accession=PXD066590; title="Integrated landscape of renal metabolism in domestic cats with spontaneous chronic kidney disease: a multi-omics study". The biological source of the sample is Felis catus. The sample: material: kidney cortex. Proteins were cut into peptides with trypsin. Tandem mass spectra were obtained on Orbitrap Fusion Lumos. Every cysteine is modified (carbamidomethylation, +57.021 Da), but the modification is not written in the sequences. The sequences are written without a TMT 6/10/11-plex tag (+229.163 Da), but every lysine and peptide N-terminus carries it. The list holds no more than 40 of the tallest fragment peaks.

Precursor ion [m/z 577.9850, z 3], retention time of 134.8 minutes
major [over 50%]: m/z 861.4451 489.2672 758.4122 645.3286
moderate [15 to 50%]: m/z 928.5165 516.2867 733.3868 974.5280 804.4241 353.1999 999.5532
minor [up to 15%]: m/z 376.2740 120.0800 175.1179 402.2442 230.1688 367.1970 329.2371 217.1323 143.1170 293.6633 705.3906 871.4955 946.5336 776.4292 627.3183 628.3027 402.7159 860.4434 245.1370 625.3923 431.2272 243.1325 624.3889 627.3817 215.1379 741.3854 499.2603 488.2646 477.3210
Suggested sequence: VCPFAGILENGAVR - 0.99
PTMs: only the fixed ones; Calculated mass: 1730.9341 Da; Precursor error: -0.5 ppm; Cleavages seen: 10 of 13; Species: Felis catus
Identified fragments:
120.0800  F immonium
175.1179  y1+
215.1379  int LE-CO
230.1688  intact tag
243.1325  int LE
329.2371  b1+
402.2442  y4+
489.2672  b2+
499.2603  y5-NH3+
516.2867  y5+
627.3183  y6-H2O+
628.3027  y6-NH3+
645.3286  y6+
705.3906  a4+
733.3868  b4+
741.3854  y7-NH3+
758.4122  y7+
776.4292  a5+
804.4241  b5+
861.4451  b6+
871.4955  y8+
928.5165  y9+
946.5336  a7+
974.5280  b7+
999.5532  y10+